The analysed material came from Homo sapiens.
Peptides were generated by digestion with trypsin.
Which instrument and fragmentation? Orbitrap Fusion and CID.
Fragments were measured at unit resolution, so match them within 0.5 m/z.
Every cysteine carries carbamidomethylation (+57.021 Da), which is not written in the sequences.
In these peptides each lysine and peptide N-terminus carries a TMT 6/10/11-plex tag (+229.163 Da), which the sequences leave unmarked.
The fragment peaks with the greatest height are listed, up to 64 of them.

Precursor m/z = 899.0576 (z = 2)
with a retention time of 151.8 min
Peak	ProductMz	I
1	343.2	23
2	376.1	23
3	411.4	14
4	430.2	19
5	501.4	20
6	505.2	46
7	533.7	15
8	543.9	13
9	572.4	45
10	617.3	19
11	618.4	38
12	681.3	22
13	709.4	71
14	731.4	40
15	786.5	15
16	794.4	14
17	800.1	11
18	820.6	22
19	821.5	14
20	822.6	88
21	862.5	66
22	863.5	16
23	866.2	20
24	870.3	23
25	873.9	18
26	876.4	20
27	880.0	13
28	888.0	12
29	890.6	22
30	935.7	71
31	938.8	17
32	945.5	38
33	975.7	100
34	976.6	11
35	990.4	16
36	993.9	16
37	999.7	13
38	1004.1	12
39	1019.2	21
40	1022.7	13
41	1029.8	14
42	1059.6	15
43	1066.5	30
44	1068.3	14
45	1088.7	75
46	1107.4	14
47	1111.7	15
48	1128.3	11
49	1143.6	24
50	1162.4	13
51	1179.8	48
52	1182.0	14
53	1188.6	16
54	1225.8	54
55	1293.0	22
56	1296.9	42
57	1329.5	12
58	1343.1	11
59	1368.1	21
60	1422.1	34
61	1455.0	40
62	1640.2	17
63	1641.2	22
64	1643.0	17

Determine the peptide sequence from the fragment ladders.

Precursor m/z = 899.0576, charge = 2+, neutral mass = 1796.101 Da.

y ladder, starting at 19.018 for water plus a proton, read from the C-terminus:
y1 376.1: +357.1 = K(+229.16)
y2 505.2: +129.1 = E
y3 618.4: +113.2 = L/I
y4 731.4: +113.0 = L/I
y5 862.5: +131.1 = M
y6 975.7: +113.2 = L/I
y7 1088.7: +113.0 = L/I
y8 1225.8: +137.1 = H
y9 1296.9: +71.1 = A
y10 1368.1: +71.2 = A
y11 1455.0: +86.9 = S
Delta (MH+ - last y): 342.1 = L/I with the terminal +229.16

b ladder (N-terminus first), start = proton (1.007):
b1 343.2: +342.2 = L/I with the terminal +229.16
b2 430.2: +87.0 = S
b3 501.4: +71.2 = A
b4 572.4: +71.0 = A
b5 709.4: +137.0 = H
b6 822.6: +113.2 = L/I
b7 935.7: +113.1 = L/I
b8 1066.5: +130.8 = M
b9 1179.8: +113.3 = L/I
b10 1293.0: +113.2 = L/I
b11 1422.1: +129.1 = E
Interval from the last b ion to the full peptide (MH+ less H2O): 357.0 = K(+229.16)

ISAAHIIMIIEK is the matched peptide, and its calculated mass is 1796.100 Da. These steps cannot tell L from I.

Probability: 0.99
Annotated peaks: y1 at 376.1; y2 at 505.2; y3 at 618.4; y4 at 731.4; y5 at 862.5; y6 at 975.7; y7 at 1088.7; y8 at 1225.8; y9 at 1296.9; y10 at 1368.1; y11 at 1455.0; b1 at 343.2; b2 at 430.2; b3 at 501.4; b4 at 572.4; b5 at 709.4; b6 at 822.6; b7 at 935.7; b8 at 1066.5; b9 at 1179.8; b10 at 1293.0; b11 at 1422.1; a5 at 681.3; y5 13C at 863.5; y6 13C at 976.6